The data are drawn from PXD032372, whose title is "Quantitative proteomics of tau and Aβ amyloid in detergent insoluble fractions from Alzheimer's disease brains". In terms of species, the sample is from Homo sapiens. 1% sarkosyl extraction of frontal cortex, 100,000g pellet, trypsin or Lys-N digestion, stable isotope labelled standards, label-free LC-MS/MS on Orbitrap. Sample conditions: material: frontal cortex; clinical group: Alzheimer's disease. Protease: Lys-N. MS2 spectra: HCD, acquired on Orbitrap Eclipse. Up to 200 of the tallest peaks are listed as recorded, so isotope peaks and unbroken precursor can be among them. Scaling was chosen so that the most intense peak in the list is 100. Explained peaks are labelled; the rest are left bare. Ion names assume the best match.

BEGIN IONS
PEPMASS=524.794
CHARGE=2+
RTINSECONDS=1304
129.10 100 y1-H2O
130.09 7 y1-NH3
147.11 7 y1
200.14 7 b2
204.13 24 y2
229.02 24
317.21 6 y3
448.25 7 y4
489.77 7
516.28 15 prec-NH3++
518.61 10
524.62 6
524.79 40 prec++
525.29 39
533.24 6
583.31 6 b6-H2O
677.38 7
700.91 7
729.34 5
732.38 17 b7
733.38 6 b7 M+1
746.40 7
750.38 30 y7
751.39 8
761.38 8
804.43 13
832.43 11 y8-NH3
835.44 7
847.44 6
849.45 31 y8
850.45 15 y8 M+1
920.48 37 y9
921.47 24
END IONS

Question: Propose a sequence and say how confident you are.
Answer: KAVSSQMIGK (99%)

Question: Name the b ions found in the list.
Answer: b2 and b7.

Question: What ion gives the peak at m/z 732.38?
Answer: Ion: b7. m/z: 732.38. Corresponds to the first 7 residues (KAVSSQM), charge 1+.

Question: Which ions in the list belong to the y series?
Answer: y1, y2, y3, y4, y7, y8 and y9.